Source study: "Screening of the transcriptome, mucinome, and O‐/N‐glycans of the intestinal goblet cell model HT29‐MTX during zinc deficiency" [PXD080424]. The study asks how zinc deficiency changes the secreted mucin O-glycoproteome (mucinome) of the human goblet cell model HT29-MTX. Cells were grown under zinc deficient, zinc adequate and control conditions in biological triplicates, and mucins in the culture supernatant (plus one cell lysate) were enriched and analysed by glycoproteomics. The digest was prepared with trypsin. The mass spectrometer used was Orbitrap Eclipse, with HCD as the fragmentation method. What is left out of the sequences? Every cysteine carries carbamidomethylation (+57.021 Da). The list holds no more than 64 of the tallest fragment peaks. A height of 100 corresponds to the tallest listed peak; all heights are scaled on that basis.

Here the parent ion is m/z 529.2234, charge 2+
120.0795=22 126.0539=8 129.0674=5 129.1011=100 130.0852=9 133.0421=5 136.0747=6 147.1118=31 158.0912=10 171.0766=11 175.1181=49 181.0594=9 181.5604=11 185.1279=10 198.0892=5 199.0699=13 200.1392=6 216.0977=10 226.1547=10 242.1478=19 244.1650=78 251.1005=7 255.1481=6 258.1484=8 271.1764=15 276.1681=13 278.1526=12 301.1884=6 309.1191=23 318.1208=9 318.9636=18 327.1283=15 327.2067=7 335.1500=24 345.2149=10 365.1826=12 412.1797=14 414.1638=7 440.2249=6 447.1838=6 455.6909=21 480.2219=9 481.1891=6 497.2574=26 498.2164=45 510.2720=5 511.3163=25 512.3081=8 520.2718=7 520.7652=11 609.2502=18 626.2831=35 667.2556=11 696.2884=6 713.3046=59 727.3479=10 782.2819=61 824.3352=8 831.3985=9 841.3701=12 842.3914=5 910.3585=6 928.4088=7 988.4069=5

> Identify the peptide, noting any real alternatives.
  ESQSQYCR, 99%

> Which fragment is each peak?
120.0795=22 [?] 126.0539=8 [?] 129.0674=5 [?] 129.1011=100 [?] 130.0852=9 [?] 133.0421=5 [imm(C(cam))] 136.0747=6 [imm(Y)] 147.1118=31 [?] 158.0912=10 [y1-NH3] 171.0766=11 [?] 175.1181=49 [y1] 181.0594=9 [?] 181.5604=11 [?] 185.1279=10 [?] 198.0892=5 [?] 199.0699=13 [b2-H2O] 200.1392=6 [?] 216.0977=10 [?] 226.1547=10 [?] 242.1478=19 [?] 244.1650=78 [?] 251.1005=7 [?] 255.1481=6 [?] 258.1484=8 [?] 271.1764=15 [?] 276.1681=13 [?] 278.1526=12 [?] 301.1884=6 [?] 309.1191=23 [?] 318.1208=9 [y2-NH3] 318.9636=18 [?] 327.1283=15 [b3-H2O] 327.2067=7 [?] 335.1500=24 [y2] 345.2149=10 [?] 365.1826=12 [?] 412.1797=14 [y6-H2O++] 414.1638=7 [b4-H2O] 440.2249=6 [?] 447.1838=6 [?] 455.6909=21 [y7-H2O++] 480.2219=9 [?] 481.1891=6 [y3-NH3] 497.2574=26 [?] 498.2164=45 [y3] 510.2720=5 [?] 511.3163=25 [?] 512.3081=8 [?] 520.2718=7 [?] 520.7652=11 [?] 609.2502=18 [y4-NH3] 626.2831=35 [y4] 667.2556=11 [?] 696.2884=6 [y5-NH3] 713.3046=59 [y5] 727.3479=10 [?] 782.2819=61 [?] 824.3352=8 [y6-NH3] 831.3985=9 [?] 841.3701=12 [y6] 842.3914=5 [?] 910.3585=6 [?] 928.4088=7 [y7] 988.4069=5 [?]